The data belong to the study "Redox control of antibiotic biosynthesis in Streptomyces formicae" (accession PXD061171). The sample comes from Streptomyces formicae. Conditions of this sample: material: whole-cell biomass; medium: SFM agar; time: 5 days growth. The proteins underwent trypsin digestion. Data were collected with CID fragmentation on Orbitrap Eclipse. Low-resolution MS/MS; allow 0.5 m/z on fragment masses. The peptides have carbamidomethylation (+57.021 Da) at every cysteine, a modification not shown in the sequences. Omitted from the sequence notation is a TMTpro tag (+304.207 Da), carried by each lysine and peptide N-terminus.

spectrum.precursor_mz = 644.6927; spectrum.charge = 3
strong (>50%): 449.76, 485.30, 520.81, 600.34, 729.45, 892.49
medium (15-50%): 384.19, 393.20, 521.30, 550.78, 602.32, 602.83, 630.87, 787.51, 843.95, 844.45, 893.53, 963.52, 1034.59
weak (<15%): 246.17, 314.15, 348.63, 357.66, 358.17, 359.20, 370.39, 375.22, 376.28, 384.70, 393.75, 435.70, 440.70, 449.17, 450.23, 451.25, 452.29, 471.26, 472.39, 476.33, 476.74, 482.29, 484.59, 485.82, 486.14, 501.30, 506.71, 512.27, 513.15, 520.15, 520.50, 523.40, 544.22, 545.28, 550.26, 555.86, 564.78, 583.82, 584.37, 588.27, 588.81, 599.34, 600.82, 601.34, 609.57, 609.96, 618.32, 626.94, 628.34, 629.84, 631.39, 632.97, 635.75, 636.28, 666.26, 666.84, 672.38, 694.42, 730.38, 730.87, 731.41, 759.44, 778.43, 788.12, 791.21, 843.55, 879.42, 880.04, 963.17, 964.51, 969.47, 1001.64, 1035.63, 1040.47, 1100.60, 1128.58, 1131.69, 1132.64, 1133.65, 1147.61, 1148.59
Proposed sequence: AHNSALAAYGAELLAR [very high]
Modifications: only the fixed ones
Formula: C79[13C]7H139N23[15N]2O25
Monoisotopic mass: 1931.0549 Da
Cleavages seen: 13 of 15
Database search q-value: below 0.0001
Protein: Isopenicillin N-epimerase (KY5_0714, A0A291Q2A3)
Protein positions: 314-329
Species: Streptomyces formicae
Observed mass: 1931.056 Da
Marked peaks: y(2) 246.17; b(3)++ 314.15; b(4)++ 357.66; y(3) 359.20; b(1) 376.28; b(5)++ 393.20; b(6)++ 449.76; y(4) 472.39; a(2) or b(7)++ 485.30; b(8)++ 520.81; y(5)-NH3 584.37; a(3) 599.34; y(5) 601.34; b(9)++ 602.32; y(12)++ 609.96; b(10)++ 630.87; y(6) 672.38; y(7) 729.45; y(7) 13C 730.38; b(12)++ 730.87; b(13)++ 787.51; b(14)++ 843.95; y(8) 892.49; y(8) 13C 893.53; y(9) 963.52; y(9) 13C 964.51; y(10) 1034.59; y(10) 13C 1035.63; y(11) 1147.61; y(11) 13C 1148.59